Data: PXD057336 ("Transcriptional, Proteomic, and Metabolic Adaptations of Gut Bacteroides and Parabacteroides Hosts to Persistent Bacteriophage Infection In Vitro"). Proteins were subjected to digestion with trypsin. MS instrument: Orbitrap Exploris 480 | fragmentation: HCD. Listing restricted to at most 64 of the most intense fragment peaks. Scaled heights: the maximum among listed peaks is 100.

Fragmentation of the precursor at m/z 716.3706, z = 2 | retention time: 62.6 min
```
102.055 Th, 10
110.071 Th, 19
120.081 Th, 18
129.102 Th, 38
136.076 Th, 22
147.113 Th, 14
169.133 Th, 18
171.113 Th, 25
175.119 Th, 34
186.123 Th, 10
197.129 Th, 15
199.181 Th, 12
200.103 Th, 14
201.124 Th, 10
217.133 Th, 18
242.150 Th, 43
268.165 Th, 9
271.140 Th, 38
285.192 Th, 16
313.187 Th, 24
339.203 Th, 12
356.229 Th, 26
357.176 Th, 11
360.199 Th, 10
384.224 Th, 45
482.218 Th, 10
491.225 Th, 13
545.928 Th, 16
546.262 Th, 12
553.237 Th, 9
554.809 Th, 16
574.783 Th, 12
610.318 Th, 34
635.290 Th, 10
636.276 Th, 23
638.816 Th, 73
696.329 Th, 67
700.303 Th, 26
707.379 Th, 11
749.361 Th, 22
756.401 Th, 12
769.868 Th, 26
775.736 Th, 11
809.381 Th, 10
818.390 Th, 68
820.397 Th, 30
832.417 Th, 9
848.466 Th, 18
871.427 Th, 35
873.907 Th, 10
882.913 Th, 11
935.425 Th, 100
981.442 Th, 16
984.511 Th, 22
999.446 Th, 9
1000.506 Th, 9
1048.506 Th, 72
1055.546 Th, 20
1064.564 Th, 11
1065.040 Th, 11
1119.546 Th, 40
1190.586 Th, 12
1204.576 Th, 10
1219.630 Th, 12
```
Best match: LGAAAIDAIM[+15.9949]EGQR
How sure: 90%
Modified residues: oxidation on M10
Calculated monoisotopic mass: 1430.7188 Da
Matched intensity: 46%
Bonds covered: 10 of 13
Protein match: ATP-dependent 6-phosphofructokinase (pfkA, A0A3E4IK69)
Location: 274-287
Protein's organism: Bacteroides intestinalis
Measured neutral mass: 1430.727 Da
Ion assignments:
mz,ion
102.055,imm E
171.113,b2
175.119,y1
200.103,internal-GAA
242.150,b3
271.140,internal-GAAA
285.192,a4
313.187,b4
356.229,a5
360.199,y3
384.224,b5
636.276,y5
749.361,y6
756.401,y7-CH4SO
820.397,y7
871.427,y8-CH4SO
935.425,y8
984.511,y9-CH4SO
1048.506,y9
1055.546,y10-CH4SO
1119.546,y10
1190.586,y11